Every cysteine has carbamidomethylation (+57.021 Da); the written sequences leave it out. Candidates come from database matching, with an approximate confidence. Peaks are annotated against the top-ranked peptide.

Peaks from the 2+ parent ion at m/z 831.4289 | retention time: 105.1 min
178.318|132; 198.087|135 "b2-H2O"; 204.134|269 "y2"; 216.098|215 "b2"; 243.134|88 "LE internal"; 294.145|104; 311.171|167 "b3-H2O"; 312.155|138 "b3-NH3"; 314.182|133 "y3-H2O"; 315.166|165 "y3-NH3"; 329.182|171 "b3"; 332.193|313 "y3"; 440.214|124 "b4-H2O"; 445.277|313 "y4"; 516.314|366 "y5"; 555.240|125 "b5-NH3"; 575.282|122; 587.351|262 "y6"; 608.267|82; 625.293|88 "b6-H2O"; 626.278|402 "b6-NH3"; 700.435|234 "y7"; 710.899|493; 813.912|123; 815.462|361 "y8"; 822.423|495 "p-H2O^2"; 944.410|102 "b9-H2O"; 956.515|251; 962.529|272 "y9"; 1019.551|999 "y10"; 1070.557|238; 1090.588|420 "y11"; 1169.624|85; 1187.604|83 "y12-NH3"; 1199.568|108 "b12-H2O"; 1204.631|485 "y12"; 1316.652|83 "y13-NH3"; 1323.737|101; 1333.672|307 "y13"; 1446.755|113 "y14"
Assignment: QSLENAGFDLAALQGK (confidence 99%)
Modifications: none; Formula: C72H116N20O25; Intensity explained: 81%; Bonds covered: 13 of 15; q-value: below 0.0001

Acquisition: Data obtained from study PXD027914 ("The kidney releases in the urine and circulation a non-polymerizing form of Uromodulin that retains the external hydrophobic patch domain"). Sample conditions: organism: Homo sapiens; method: Orbitrap Fusion Lumos, trypsin digest, EThcD. Digestion of the proteins employed trypsin. The experiment used HCD for fragmentation.